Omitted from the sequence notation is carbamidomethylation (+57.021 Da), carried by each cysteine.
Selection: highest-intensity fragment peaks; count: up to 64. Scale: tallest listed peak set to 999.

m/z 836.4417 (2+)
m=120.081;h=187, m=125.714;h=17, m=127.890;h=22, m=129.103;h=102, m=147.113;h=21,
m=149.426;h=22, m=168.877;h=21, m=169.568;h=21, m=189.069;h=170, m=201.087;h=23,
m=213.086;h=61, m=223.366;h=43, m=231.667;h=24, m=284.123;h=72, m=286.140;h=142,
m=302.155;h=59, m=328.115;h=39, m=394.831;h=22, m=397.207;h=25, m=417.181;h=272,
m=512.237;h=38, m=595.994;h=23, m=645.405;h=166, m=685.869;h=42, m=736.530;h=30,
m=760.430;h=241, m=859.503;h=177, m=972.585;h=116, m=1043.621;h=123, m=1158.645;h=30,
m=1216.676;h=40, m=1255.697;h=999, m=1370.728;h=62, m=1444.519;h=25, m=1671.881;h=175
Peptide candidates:
  MGIDPDALVDTIQRK - 0.99
Molecular formula: C71H122N20O24S
Calculated monoisotopic mass: 1670.8662 Da
Intensity explained: 85%
Cleavages seen: 10 of 14
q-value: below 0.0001
Order not shown by the fragments: M1-G2, T11-R14
What each peak is: 1255.697: y11 | 417.181: b4 | 760.430: y6 | 859.503: y7 | 1671.881: parent | 189.069: b2 | 645.405: y5 | 286.140: int. GID | 1043.621: y9 | 972.585: y8 | 129.103: y1-H2O | 284.123: int. PDA | 1370.728: y12 | 213.086: int. DP | 302.155: b3 | 685.869: y12^2+ | 328.115: int. DPD | 1158.645: y10 | 397.207: int. PDAL | 147.113: y1

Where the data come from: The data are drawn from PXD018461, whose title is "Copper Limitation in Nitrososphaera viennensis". Species of origin: Nitrososphaera viennensis EN76. Experimental condition: strain: EN76; material: cells; treatment: copper limitation (TETA chelator); time: 13 days; extract: TRIzol protein extract. Enzymatic digestion was performed using trypsin. The experiment used Q Exactive Plus as its mass spectrometer. Fragment m/z values are singly charged equivalents where a charge could be assigned, and as recorded otherwise.